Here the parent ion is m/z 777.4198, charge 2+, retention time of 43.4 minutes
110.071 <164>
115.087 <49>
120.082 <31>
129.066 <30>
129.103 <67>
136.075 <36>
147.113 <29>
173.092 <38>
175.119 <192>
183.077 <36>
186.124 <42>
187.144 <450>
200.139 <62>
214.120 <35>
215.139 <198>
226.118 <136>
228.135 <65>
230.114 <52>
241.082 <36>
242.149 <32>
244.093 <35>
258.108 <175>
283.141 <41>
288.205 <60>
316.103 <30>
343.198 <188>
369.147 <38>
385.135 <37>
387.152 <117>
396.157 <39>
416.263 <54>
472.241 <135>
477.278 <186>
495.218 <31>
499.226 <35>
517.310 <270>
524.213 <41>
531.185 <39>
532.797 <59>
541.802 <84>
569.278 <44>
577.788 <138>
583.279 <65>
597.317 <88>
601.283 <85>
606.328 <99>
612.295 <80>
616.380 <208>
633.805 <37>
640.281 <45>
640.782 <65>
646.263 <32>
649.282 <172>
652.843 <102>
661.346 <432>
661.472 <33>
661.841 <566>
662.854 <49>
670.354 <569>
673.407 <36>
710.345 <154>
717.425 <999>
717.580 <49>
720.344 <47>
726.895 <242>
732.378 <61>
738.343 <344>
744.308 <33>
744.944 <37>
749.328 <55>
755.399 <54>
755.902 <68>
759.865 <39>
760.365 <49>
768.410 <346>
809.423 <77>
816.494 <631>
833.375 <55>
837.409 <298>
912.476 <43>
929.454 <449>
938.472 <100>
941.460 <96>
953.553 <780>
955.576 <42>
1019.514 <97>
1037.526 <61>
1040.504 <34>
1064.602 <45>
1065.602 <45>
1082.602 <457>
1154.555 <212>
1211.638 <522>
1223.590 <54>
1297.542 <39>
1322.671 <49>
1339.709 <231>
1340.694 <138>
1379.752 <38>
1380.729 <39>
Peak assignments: 717.425 = y6, 953.553 = y8, 816.494 = y7, 670.354 = y11²⁺, 661.841 = y11-NH3²⁺, 1211.638 = y10, 1082.602 = y9, 187.144 = a2, 661.346 = y11-H2O²⁺, 768.410 = p-H2O²⁺, 738.343 = b6, 837.409 = b7, 517.310 = y4, 726.895 = y12²⁺, 1339.709 = y11, 616.380 = y5, 215.139 = b2, 175.119 = y1, 343.198 = b3, 477.278 = y8²⁺, 258.108 = internal-QE, 110.071 = Imm-H, 710.345 = a6, 472.241 = b4, 387.152 = internal-QEE, 606.328 = y10²⁺, 1019.514 = b9-H2O, 597.317 = y10-H2O²⁺, 601.283 = b5, 541.802 = y9²⁺, 583.279 = b5-H2O, 1037.526 = b9, 288.205 = y2, 532.797 = y9-H2O²⁺, 416.263 = y3, 230.114 = internal-TQ, 1322.671 = y11-NH3, 524.213 = internal-QEEH, 242.149 = internal-LQ, 495.218 = internal-EEHV
Leading candidate: TLQEEHVTVTQLR 99%
PTMs: none | Elemental formula: C66H112N20O23 | Error: +2.7 ppm | Cleavages seen: 12 of 12 | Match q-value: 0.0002 | Organism: Rattus norvegicus | Precursor neutral mass: 1552.825 Da | Order not fixed by the main ion series: none

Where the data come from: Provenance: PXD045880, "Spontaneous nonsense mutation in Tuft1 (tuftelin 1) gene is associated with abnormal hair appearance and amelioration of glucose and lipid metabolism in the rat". The sample was prepared from Rattus norvegicus. Digestion was done with trypsin. Spectra were acquired by HCD fragmentation; the instrument was Orbitrap Exploris 480.